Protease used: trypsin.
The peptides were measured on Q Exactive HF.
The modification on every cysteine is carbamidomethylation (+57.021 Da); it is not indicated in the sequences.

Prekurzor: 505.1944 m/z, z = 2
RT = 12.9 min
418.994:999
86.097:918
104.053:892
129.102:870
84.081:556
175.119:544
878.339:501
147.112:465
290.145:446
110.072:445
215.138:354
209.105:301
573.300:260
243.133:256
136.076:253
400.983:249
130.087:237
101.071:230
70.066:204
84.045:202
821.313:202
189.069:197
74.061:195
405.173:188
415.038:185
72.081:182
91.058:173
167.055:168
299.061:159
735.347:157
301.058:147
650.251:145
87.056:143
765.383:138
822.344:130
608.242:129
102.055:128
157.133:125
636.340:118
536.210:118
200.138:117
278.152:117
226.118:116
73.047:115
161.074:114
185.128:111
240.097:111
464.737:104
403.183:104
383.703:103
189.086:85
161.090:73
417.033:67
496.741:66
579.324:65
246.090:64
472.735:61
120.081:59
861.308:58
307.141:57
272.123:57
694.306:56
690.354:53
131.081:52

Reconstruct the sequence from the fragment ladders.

A precursor at m/z 505.1944 with charge 2+ means a neutral mass of 1008.374 Da.

y series from the C-terminal end, starting value H2O + H+ (19.018):
y1 175.119: +156.101 = R
y2 290.145: +115.026 = D
y3 405.173: +115.028 = D
y4 536.210: +131.037 = M
y5 650.251: +114.041 = N
y7 821.313: +171.062 = tentatively G + N, order unknown
y8 878.339: +57.026 = G
Last y -> MH+ (whole peptide): 131.04 = M

In the b series, reading runs from the N-terminus and begins at a proton (1.007):
b2 189.069: +188.062 = tentatively G + M, or S + T, order unknown
b3 246.090: +57.021 = G

Joining the ladders at b 246.090 and y 650.251: 114.05 = N

The sequence assigned to this spectrum is MGGNNMDDR, and its computed mass is 1008.375 Da.

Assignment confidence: confident
Annotation:
175.119,y1
290.145,y2
405.173,y3
536.210,y4
650.251,y5
821.313,y7
878.339,y8
189.069,b2
246.090,b3
861.308,y8-17
161.074,a2
87.056,N immonium
104.053,M immonium